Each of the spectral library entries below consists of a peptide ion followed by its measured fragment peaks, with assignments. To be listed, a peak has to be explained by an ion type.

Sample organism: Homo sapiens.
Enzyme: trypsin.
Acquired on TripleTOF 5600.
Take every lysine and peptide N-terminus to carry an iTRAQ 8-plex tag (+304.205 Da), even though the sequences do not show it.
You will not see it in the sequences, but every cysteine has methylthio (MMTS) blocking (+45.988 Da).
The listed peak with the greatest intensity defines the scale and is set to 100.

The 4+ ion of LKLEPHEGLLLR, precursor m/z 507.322
110.072	100	imm H
158.092	10	y1-NH3
175.117	35	y1
288.201	8	y2
305.210	22	whole tag
425.800	16	b2 2+
571.387	24	y5
700.436	14	y6
1092.714	9	b4
Confidence: 99%

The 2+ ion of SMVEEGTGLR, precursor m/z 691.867
175.118	44	y1
328.195	33	y3-NH3
345.225	33	y3
392.242	56	b1
503.296	67	y5
622.350	44	b3
632.331	44	y6
682.852	56	precursor-H2O 2+
733.398	33	b4-H2O
751.402	78	b4
761.380	100	y7
880.436	33	b5
991.468	67	y9
1038.520	22	b7
Confidence: 99%

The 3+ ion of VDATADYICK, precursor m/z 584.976
136.076	100	imm Y
305.212	23	whole tag
404.280	33	b1
451.319	96	y1
519.306	33	b2
590.346	20	b3
600.315	75	y2
673.383	10	b4-H2O
691.388	14	b4
713.396	22	y3
Confidence: 99%